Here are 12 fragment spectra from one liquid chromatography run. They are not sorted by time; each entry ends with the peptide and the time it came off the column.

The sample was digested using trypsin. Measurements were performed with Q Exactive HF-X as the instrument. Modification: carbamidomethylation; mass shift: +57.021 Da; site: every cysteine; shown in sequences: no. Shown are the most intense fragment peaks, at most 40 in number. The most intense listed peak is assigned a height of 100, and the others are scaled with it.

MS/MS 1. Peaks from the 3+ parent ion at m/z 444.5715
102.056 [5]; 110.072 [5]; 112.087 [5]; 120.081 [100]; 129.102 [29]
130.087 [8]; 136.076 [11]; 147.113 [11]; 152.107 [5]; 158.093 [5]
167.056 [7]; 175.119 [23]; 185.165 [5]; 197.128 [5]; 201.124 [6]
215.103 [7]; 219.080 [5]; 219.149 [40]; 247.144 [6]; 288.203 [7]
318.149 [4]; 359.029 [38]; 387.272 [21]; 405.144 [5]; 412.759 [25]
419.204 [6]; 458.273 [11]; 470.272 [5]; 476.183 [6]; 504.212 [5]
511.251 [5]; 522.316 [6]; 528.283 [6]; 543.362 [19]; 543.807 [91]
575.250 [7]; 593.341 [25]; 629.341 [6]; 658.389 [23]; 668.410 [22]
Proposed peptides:
1. M(+15.99)AVDAAVDGVVIR (secure)
Peak labels: imm R-NH3 (112.09), y1-NH3 (158.09), y1 (175.12), b2 (219.08), y2 (288.20), b3 (318.15), y3 (387.27), b5 (504.21), b6-CH4SO (511.25), y5 (543.36), b6 (575.25), y6 (658.39)
tR = 37.8 min

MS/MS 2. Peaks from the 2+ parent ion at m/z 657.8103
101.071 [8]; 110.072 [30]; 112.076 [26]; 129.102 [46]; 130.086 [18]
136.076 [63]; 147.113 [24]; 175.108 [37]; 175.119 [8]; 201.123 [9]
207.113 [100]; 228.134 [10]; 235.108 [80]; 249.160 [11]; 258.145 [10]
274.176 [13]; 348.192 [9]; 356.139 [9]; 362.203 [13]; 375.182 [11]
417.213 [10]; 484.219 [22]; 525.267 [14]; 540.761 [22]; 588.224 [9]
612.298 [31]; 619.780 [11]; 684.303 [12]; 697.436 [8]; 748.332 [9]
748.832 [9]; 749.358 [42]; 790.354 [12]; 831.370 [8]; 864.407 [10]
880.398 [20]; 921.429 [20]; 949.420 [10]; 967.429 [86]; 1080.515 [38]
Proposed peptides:
1. AYISMHSYSQK (secure)
Peak labels: imm Q (101.07), imm H (110.07), y1-H2O (129.10), y1-NH3 (130.09), imm Y (136.08), y1 (147.11), internal IS (201.12), a2 (207.11), b2 (235.11), y2-NH3 (258.15), b3 (348.19), internal SMH (356.14), y3 (362.20), y6^2 (375.18), b4-H2O (417.21), y8^2 (484.22), y4 (525.27), y9^2 (540.76), y5 (612.30), y6 (749.36), b7 (790.35), y7 (880.40), y8-H2O (949.42), y8 (967.43), y9 (1080.52)
tR = 20.7 min

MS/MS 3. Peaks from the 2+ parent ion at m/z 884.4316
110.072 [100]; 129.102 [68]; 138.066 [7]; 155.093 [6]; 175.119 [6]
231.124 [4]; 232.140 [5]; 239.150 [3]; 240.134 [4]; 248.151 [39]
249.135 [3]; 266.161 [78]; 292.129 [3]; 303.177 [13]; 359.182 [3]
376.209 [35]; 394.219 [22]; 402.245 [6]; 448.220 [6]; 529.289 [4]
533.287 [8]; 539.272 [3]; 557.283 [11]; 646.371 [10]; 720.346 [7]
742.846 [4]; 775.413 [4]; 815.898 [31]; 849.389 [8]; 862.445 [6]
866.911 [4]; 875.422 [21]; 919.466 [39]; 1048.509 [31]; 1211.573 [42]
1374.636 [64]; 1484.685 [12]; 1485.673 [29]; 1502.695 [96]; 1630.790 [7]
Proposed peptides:
1. HKQYYEGSEIMVAGR (secure)
Peak labels: imm H (110.07), y1 (175.12), y2 (232.14), b2-H2O (248.15), b2-NH3 (249.14), b2 (266.16), internal QY (292.13), y3 (303.18), b3-H2O (376.21), b3 (394.22), y4 (402.25), a4 (529.29), y5 (533.29), b4-H2O (539.27), b4 (557.28), y6 (646.37), b5 (720.35), y13-H2O^2 (742.85), y7 (775.41), y14^2 (815.90), b6 (849.39), y8 (862.45), prec-H2O^2 (875.42), y9 (919.47), y10 (1048.51), y11 (1211.57), y12 (1374.64), y13-H2O (1484.69), y13-NH3 (1485.67), y13 (1502.70), y14 (1630.79)
tR = 22.2 min

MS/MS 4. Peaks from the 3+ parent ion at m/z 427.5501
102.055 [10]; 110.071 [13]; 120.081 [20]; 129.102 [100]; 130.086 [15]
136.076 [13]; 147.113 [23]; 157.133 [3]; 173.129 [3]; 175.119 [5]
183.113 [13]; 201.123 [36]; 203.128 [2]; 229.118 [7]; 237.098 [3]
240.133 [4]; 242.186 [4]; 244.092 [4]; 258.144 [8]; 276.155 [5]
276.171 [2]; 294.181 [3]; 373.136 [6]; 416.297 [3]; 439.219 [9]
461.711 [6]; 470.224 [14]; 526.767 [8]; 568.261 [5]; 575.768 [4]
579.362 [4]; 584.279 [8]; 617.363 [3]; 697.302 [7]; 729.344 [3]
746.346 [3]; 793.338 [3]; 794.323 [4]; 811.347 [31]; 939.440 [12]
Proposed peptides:
1. LDLKNEEYEK (secure)
Peak labels: imm E (102.06), y1-H2O (129.10), y1-NH3 (130.09), imm Y (136.08), y1 (147.11), a2 (201.12), b2 (229.12), internal LK (242.19), internal NE (244.09), y2-H2O (258.14), y2 (276.16), internal NEE (373.14), y3 (439.22), y7-NH3^2 (461.71), y7^2 (470.22), y8^2 (526.77), y4 (568.26), y9-NH3^2 (575.77), y9^2 (584.28), y5 (697.30), y6-H2O (793.34), y6-NH3 (794.32), y6 (811.35), y7 (939.44)
tR = 19.3 min

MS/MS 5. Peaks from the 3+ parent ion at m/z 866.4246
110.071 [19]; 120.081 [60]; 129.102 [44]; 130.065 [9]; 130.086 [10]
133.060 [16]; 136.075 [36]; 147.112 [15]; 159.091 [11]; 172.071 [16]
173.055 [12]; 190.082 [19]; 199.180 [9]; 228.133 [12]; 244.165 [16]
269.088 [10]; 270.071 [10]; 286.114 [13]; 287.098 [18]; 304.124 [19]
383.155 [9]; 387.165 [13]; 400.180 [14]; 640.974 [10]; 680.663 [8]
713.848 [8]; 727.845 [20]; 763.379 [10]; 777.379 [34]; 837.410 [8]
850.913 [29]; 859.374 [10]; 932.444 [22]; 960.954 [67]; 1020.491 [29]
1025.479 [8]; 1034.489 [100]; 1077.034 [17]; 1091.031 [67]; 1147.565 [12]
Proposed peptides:
1. LDREESEKGTTHAVFYGFLLNGN (secure)
Peak labels: imm H (110.07), imm F (120.08), y1 (133.06), imm Y (136.08), y2-H2O (172.07), y2-NH3 (173.06), y2 (190.08), internal LN (228.13), y3-H2O (286.11), y3-NH3 (287.10), y3 (304.12), y4-NH3 (400.18), b13^2 (727.85), b14^2 (777.38), b15^2 (850.91), b7 (859.37), b16^2 (932.44), b17^2 (960.95), b18-H2O^2 (1025.48), b18^2 (1034.49), b19^2 (1091.03), b20^2 (1147.57)
tR = 47.7 min

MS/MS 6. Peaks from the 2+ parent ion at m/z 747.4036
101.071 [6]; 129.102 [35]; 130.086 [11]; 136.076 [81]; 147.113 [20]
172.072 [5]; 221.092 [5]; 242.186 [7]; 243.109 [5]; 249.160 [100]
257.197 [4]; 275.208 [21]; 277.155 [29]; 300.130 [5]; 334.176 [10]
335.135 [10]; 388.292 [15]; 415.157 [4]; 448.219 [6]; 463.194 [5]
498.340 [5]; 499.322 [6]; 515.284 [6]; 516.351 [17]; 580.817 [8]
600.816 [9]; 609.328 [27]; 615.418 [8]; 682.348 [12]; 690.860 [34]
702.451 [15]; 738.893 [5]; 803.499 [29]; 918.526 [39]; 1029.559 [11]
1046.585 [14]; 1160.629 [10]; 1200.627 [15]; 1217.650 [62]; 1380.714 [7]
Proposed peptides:
1. IYGNQDTSVQLKK (secure)
Peak labels: imm Q (101.07), y1-H2O (129.10), y1-NH3 (130.09), imm Y (136.08), y1 (147.11), internal GN (172.07), internal YG (221.09), internal LK (242.19), internal NQ (243.11), a2 (249.16), y2-H2O (257.20), y2 (275.21), b2 (277.16), internal GNQ (300.13), b3 (334.18), internal YGN (335.14), y3 (388.29), internal GNQD (415.16), b4 (448.22), internal YGNQ (463.19), y4-H2O (498.34), y4-NH3 (499.32), y9-NH3^2 (515.28), y4 (516.35), y10^2 (580.82), y11-NH3^2 (600.82), y11^2 (609.33), y5 (615.42), y12-NH3^2 (682.35), y12^2 (690.86), y6 (702.45), prec-NH3^2 (738.89), y7 (803.50), y8 (918.53), y9-NH3 (1029.56), y9 (1046.59), y10 (1160.63), y11-NH3 (1200.63), y11 (1217.65), y12 (1380.71)
tR = 18.8 min

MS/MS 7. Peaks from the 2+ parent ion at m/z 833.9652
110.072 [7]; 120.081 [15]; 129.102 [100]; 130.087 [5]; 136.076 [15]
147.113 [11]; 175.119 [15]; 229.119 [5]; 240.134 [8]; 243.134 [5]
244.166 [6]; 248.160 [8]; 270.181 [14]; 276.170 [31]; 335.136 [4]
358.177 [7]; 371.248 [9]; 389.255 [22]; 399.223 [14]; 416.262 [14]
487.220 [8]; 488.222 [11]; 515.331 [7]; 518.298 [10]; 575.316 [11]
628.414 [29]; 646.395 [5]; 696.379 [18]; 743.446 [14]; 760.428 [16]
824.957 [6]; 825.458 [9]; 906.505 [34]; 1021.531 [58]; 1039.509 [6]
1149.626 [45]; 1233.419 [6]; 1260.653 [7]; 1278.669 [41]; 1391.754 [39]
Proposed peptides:
1. FKLEKDYDLVGALR (secure)
Peak labels: imm F (120.08), imm Y (136.08), y1 (175.12), internal DL (229.12), internal LE (243.13), internal LVG (270.18), b2 (276.17), b3-H2O (371.25), b3 (389.26), y4 (416.26), y5 (515.33), b4 (518.30), y10^2 (575.32), y6 (628.41), b5 (646.40), y12^2 (696.38), y7 (743.45), y13^2 (760.43), prec-H2O^2 (824.96), prec-H2O^2 isotope (825.46), y8 (906.51), y9 (1021.53), b8 (1039.51), y10 (1149.63), y11-H2O (1260.65), y11 (1278.67), y12 (1391.75)
tR = 40.3 min

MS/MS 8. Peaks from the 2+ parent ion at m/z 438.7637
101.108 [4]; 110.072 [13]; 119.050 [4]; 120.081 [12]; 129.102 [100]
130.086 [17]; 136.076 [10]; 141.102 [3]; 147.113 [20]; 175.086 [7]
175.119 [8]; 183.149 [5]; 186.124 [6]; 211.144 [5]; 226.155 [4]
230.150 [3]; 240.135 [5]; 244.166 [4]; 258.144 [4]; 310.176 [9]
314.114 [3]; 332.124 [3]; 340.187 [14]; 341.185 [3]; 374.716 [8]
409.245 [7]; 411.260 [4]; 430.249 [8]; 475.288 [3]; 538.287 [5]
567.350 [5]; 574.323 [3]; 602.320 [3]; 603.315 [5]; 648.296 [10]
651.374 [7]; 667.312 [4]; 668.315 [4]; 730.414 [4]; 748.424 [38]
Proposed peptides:
1. KPLEVYK (secure)
Peak labels: a1 (101.11), y1-H2O (129.10), y1-NH3 (130.09), imm Y (136.08), y1 (147.11), b2 (226.16), y2 (310.18), internal PLE (340.19), y6^2 (374.72), y3 (409.25), prec-NH3^2 (430.25), y4 (538.29), b5 (567.35), internal PLEVY (602.32), y5 (651.37), b6 (730.41), y6 (748.42)
tR = 16.3 min

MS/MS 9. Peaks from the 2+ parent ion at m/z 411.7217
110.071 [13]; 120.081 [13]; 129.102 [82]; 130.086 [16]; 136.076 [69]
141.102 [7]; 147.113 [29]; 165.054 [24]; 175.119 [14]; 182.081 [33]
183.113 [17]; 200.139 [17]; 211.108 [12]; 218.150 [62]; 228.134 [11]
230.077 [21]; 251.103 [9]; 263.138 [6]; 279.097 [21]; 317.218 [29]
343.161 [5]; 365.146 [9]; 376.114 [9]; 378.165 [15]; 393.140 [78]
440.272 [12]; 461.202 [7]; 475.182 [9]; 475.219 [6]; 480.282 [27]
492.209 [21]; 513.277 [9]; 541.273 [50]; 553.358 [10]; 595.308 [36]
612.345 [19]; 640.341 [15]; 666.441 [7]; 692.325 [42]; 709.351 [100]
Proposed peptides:
1. INDYVAK (secure)
Peak labels: y1-H2O (129.10), y1-NH3 (130.09), imm Y (136.08), y1 (147.11), a2 (200.14), b2-NH3 (211.11), y2 (218.15), b2 (228.13), internal ND (230.08), internal DY-CO (251.10), internal YV (263.14), internal DY (279.10), y3 (317.22), b3 (343.16), internal DYV (378.17), internal NDY (393.14), y4 (480.28), internal NDYV (492.21), y5 (595.31), y6-NH3 (692.33), y6 (709.35)
tR = 16.7 min

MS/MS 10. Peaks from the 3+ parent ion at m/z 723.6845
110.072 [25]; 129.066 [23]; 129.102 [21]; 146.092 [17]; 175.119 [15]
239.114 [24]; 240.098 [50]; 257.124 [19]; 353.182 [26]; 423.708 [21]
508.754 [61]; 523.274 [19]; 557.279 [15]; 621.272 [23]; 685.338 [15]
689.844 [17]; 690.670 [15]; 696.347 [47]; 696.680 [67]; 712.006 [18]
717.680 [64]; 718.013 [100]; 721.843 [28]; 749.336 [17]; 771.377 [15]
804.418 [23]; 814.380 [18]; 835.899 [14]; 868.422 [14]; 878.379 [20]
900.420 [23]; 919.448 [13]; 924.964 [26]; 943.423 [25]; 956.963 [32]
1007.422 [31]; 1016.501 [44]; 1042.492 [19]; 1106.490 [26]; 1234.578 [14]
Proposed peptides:
1. QQLEEVHAKVEEQGNQM(+15.99)R (secure)
Peak labels: imm H (110.07), y1 (175.12), b2-H2O (239.11), b2-NH3 (240.10), b2 (257.12), b3-NH3 (353.18), b7-H2O^2 (423.71), b9-H2O^2 (523.27), y5-CH4SO (557.28), y5 (621.27), y6-CH4SO (685.34), y12-CH4SO^2 (689.84), prec-H2O^3 (717.68), prec-NH3^3 (718.01), y12^2 (721.84), y6 (749.34), y13^2 (771.38), y7-CH4SO (814.38), y14^2 (835.90), y15-CH4SO^2 (868.42), y7 (878.38), y15^2 (900.42), y16-CH4SO^2 (924.96), y8-CH4SO (943.42), y16^2 (956.96), y8 (1007.42), y9-CH4SO (1042.49), y9 (1106.49), y10 (1234.58)
tR = 16.8 min

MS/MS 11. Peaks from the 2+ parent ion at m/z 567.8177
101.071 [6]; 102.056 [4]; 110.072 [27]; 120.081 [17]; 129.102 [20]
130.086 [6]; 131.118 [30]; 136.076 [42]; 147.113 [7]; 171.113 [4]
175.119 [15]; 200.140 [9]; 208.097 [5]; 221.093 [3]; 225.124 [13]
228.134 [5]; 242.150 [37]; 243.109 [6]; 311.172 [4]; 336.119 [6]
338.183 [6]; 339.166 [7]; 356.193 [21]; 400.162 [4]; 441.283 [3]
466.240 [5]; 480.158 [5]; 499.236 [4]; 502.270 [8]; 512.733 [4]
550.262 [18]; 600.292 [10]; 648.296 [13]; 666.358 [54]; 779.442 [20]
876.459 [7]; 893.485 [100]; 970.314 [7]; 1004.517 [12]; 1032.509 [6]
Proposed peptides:
1. LQNIVTQYR (secure)
Peak labels: imm Q (101.07), imm Y (136.08), y1 (175.12), internal NI-CO (200.14), b2-NH3 (225.12), internal NI (228.13), b2 (242.15), internal QN (243.11), y2 (338.18), b3-NH3 (339.17), b3 (356.19), y3 (466.24), y8-H2O^2 (502.27), y4-NH3 (550.26), y5 (666.36), y6 (779.44), y7-NH3 (876.46), y7 (893.49), y8-NH3 (1004.52)
tR = 27.3 min

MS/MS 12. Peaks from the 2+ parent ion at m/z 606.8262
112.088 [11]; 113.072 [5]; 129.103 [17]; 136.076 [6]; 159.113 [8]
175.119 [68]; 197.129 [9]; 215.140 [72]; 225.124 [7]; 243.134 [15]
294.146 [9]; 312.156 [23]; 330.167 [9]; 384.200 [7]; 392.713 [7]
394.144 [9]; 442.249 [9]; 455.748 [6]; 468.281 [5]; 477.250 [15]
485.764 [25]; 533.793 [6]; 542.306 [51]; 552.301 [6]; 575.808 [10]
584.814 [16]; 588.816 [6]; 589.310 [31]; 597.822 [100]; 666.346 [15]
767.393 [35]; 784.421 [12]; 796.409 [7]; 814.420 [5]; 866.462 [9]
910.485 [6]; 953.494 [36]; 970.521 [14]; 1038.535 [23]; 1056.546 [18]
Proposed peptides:
1. EISVTNTHRR (secure)
Peak labels: imm R-NH3 (112.09), y1 (175.12), a2 (215.14), b2-H2O (225.12), b2 (243.13), b3-H2O (312.16), b3 (330.17), y6-NH3^2 (384.20), y6^2 (392.71), y7^2 (442.25), y3 (468.28), y8-NH3^2 (477.25), y8^2 (485.76), y9-NH3^2 (533.79), y9^2 (542.31), y4-NH3 (552.30), prec-H2O^2 (597.82), y5-NH3 (666.35), y6-NH3 (767.39), y6 (784.42), y7-NH3 (866.46), y8-NH3 (953.49), y8 (970.52), b9 (1038.54)
tR = 13.0 min